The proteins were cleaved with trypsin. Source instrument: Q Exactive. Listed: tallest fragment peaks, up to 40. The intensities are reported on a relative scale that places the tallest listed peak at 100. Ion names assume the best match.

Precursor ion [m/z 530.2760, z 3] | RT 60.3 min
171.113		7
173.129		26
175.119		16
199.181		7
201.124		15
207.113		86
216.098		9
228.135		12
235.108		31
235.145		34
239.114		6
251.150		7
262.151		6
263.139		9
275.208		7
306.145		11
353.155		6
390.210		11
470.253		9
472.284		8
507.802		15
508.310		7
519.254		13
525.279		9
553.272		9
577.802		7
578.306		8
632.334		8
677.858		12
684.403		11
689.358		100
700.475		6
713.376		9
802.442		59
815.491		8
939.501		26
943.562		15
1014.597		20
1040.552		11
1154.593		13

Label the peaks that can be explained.
y1 +R (175.12), y2 +S (262.15), y3 +Q (390.21), y4 +E (519.25), y5 +I (632.33), y6 +G (689.36), y7 +L (802.44), y8 +H (939.50), y8^2 (470.25), y9 +T (1040.55), y10 +N (1154.59), y10^2 (577.80), y12^2 +SI (677.86), y13^2 +A (713.38), b2 +YA (235.11), a2 (207.11), internal LG (171.11), internal SI-CO (173.13), internal SI (201.12), internal NT (216.10), internal IN (228.14), internal TH (239.11), internal HL (251.15), internal NTH (353.16), y10^2 M+1 (578.31)

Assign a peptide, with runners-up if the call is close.
YASINTHLGIEQSR (confident, 98%)

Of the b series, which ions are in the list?
b2.

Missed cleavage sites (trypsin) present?
Missed sites: 0.